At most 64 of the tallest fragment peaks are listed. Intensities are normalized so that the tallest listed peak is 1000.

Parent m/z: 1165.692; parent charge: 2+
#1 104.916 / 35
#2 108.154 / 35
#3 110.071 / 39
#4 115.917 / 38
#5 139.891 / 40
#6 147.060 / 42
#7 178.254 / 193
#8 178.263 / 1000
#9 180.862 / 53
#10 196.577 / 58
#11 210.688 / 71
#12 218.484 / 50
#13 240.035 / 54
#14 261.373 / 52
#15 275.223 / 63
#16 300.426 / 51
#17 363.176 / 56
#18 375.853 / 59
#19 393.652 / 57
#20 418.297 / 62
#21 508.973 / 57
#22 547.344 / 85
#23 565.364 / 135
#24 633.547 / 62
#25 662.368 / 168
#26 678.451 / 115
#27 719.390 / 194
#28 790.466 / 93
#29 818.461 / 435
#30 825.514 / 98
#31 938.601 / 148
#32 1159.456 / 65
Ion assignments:
y3+	565.364
y4+	678.451
y5+	825.514
y6+	938.601
b1+	418.297
b2+	547.344
b3+	662.368
b4+	719.390
b5+	818.461
a5+	790.466
int. PQH	363.176
H immonium	110.071
Assignment: [+304.2071]-IEDGVPQHLVLFLGGK[+304.2071]
How sure: secure
PTMs: a TMTpro tag on the N-terminus and a TMTpro tag on K16
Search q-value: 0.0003
Protein's organism: Mus musculus
Observed mass: 2329.369 Da
Order taken from the database: P6-V10, G14-K16

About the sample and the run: Source species: Mus musculus. Peptides were generated by digestion with trypsin. Instrument used: Orbitrap Fusion Lumos. Fragmentation used: HCD.